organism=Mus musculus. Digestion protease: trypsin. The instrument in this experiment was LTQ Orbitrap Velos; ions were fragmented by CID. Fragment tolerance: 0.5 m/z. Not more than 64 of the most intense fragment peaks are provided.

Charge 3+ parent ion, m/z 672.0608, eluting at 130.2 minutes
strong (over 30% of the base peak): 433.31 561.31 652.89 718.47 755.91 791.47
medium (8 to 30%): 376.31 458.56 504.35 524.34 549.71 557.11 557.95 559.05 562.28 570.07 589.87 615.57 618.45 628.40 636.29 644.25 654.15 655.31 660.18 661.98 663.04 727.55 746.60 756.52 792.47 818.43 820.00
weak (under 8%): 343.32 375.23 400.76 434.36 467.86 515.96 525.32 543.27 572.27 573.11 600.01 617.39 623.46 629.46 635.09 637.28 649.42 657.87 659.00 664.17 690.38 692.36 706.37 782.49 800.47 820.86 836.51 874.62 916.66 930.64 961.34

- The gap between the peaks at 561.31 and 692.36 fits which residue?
  A residue mass of 131.04, that of methionine (M), matches the observed gap of 131.05.

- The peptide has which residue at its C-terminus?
  Lysine (K)

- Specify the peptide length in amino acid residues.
  Its length is 16 residues.

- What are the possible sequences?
  1. (+229.16)-LPPVLANLMGSMGAGK(+229.16) (prob. 0.99)

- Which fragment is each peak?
  y1 376.31
y2 433.31
y3 504.35
y4 561.31
y5 692.36
b1 343.32
b4 636.29
b8++ 524.34
b9++ 589.87
b11++ 661.98
b12++ 727.55
b13++ 755.91
b14++ 791.47
b15++ 820.00
y7-H2O 818.43
b7-H2O 916.66
b11-H2O++ 652.89
b12-H2O++ 718.47
b10++ or b4-H2O 618.45
y2 13C 434.36
y4 13C 562.28
b4 13C 637.28

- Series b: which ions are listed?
  b1, b4, b8, b9, b11, b12, b13, b14 and b15.

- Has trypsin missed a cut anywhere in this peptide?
  Zero missed sites.

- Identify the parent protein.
  Serine/threonine-protein phosphatase 1 regulatory subunit 10 (Ppp1r10, Q80W00), residues 554 to 569.

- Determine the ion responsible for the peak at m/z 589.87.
  m/z 589.87, ion b9++, the first 9 residues (LPPVLANLM), charge 2+.